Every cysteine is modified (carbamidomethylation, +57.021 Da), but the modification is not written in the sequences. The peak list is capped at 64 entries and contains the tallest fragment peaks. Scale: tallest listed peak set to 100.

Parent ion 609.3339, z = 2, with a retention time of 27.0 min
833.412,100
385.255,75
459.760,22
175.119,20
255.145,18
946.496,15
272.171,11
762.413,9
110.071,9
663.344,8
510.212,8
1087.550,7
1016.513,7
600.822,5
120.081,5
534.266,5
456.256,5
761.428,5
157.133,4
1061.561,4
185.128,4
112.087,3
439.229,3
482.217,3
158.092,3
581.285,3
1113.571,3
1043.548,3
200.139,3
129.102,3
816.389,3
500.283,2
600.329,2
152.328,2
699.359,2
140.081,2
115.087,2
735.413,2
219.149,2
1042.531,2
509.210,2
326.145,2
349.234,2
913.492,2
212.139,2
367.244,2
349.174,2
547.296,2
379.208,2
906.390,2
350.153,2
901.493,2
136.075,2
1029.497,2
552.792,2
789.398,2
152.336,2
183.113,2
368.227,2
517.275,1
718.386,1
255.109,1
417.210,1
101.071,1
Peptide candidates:
* IADRVYDIPR	99%
Chemical formula: C54H88N16O16
Monoisotopic mass: 1216.6564 Da
Precursor mass error: -2.6 ppm
Intensity explained: 80%
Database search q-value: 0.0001
Organism: Homo sapiens
Precursor neutral mass: 1216.653 Da
Residues whose order the peaks leave open: none
What each peak is:
833.412,100 b7
385.255,75 y3
459.760,22 y7++
175.119,20 y1
255.145,18 y2-NH3
946.496,15 b8
272.171,11 y2
762.413,9 y6
110.071,9 unassigned
663.344,8 y5
510.212,8 unassigned
1087.550,7 y9-NH3
1016.513,7 y8-NH3
600.822,5 precursor-NH3++
120.081,5 unassigned
534.266,5 int. DRVY
456.256,5 b4
761.428,5 unassigned
157.133,4 a2
1061.561,4 unassigned
185.128,4 b2
112.087,3 immonium R-NH3
439.229,3 b4-NH3
482.217,3 unassigned
158.092,3 y1-NH3
581.285,3 unassigned
1113.571,3 unassigned
1043.548,3 b9
200.139,3 unassigned
129.102,3 unassigned
816.389,3 b7-NH3
500.283,2 y4
600.329,2 precursor-H2O++
152.328,2 unassigned
699.359,2 unassigned
140.081,2 unassigned
115.087,2 unassigned
735.413,2 unassigned
219.149,2 unassigned
1042.531,2 unassigned
509.210,2 unassigned
326.145,2 unassigned
349.234,2 unassigned
913.492,2 unassigned
212.139,2 unassigned
367.244,2 y3-H2O
349.174,2 unassigned
547.296,2 unassigned
379.208,2 unassigned
906.390,2 unassigned
350.153,2 unassigned
901.493,2 y7-NH3
136.075,2 immonium Y
1029.497,2 unassigned
552.792,2 y9++
789.398,2 unassigned
152.336,2 unassigned
183.113,2 unassigned
368.227,2 y3-NH3
517.275,1 y8++
718.386,1 b6
255.109,1 unassigned
417.210,1 b7++
101.071,1 unassigned

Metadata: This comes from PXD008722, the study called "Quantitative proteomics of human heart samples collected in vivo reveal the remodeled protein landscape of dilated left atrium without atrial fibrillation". Sample organism: Homo sapiens. Recorded for this sample: material: right atrium biopsy; clinical group: mitral valve regurgitation; fraction: 12. Digested with trypsin. The mass spectrometer used was Q Exactive, with HCD as the fragmentation method.